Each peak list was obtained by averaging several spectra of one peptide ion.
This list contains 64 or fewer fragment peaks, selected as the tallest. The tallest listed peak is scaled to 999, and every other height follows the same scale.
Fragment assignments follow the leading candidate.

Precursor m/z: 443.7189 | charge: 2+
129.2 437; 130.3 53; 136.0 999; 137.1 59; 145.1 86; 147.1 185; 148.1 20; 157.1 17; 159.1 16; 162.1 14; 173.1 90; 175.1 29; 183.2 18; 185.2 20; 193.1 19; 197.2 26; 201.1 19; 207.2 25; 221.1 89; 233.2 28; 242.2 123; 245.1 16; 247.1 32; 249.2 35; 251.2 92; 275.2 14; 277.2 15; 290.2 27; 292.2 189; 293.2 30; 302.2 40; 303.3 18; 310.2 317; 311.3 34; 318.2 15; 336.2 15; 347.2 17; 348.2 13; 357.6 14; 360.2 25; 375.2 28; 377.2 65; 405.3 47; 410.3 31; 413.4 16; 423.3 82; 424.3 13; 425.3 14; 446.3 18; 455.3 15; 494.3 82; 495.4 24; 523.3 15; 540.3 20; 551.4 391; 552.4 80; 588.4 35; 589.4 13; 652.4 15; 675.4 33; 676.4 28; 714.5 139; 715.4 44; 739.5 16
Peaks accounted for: 136.0 -> Y immonium; 129.2 -> y1-H2O; 551.4 -> y5; 310.2 -> y2; 292.2 -> y2-H2O; 147.1 -> y1; 714.5 -> y6; 173.1 -> b2; 145.1 -> a2; 423.3 -> y3; 494.3 -> y4; 552.4 -> y5 13C; 405.3 -> y3-H2O; 715.4 -> y6 13C; 375.2 -> b4-H2O; 495.4 -> y4 13C; 424.3 -> y3 13C
Peptide matches:
- GDYGALYK, probability 99%
Modifications: none; Monoisotopic mass: 885.4232 Da; Explained intensity: 70%; Backbone bonds with an ion: 6 of 7; Order not shown by the fragments: G1-D2

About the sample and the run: Sample origin: Zea mays. How were the ions fragmented? By HCD. Fragment tolerance: 0.5 m/z.